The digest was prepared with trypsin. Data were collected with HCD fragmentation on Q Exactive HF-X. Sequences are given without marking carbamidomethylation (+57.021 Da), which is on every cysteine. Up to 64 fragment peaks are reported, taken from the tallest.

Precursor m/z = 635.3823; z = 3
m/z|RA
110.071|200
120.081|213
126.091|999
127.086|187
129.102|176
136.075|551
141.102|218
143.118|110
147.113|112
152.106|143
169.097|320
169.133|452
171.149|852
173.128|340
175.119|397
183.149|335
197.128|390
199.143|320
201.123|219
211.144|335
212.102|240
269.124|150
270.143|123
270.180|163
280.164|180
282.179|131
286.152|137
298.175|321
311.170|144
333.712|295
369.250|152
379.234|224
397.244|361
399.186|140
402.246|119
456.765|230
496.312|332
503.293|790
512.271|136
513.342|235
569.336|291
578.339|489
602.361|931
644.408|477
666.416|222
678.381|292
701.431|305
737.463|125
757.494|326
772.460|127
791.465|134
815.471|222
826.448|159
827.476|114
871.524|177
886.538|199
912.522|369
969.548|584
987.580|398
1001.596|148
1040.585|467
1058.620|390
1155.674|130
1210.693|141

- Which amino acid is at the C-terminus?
  R = arginine.

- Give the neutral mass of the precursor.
  Evaluating 3 × (m/z − 1.00728) gives 1903.125 Da.

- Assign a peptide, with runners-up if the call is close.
  VVPVTVVK(ac)AGPNVVTQVR, probability 98%

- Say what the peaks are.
  - imm(K(ac)-NH3), 126.091
- imm(K(ac)), 143.118
- a2, 171.149
- y1, 175.119
- b2, 199.143
- internal-GPN, 269.124
- internal-PVT-H2O, 280.164
- internal-PVT, 298.175
- internal-PNV, 311.170
- internal-VVK(ac), 369.250
- internal-VPVT, 397.244
- y3, 402.246
- y8++, 456.765
- b5, 496.312
- y4, 503.293
- y16+++, 569.336
- y5, 602.361
- internal-PVTVVK(ac), 666.416
- y6, 701.431
- y7, 815.471
- y8, 912.522
- y9, 969.548
- y10, 1040.585
- y11, 1210.693